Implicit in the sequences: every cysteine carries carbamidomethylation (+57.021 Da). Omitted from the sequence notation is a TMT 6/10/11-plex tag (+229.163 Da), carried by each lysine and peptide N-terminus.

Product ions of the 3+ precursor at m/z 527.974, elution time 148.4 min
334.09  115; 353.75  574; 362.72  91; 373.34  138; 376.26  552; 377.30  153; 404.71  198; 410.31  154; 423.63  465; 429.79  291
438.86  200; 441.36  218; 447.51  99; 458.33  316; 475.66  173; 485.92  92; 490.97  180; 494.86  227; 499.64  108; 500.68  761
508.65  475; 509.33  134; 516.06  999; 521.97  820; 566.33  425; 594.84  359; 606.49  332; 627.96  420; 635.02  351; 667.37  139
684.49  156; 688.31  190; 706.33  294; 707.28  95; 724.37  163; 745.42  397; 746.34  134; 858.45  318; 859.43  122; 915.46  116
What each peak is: 376.26 y1 +K | 566.33 y2 +W[+3.9949] | 667.37 y3 +T | 724.37 y4 +G | 362.72 y4^2 | 688.31 b4 | 745.42 b5 +G | 373.34 b5^2 | 858.45 b6 +L | 429.79 b6^2 | 915.46 b7 +G | 458.33 b7^2 | 508.65 b8^2 +T | 706.33 y4-18 | 410.31 y5-18^2 | 438.86 y6-18^2 | 521.97 precursor-18^3 | 377.30 y1 isotope | 707.28 y4-18 isotope | 746.34 b5 isotope | 859.43 b6 isotope
Peptide: M[+15.9949]PTLGLGTW[+3.9949]K
Confidence in the match: 75%
Other candidates: MP[+15.9949]TLGLGTW[+3.9949]K (10%)
Localization is not certain.

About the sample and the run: Organism(s): Mus musculus. enzyme=trypsin. Mass spectrometer Orbitrap Fusion Lumos, fragmentation CID. MS2 resolution: low (0.5 m/z tolerance).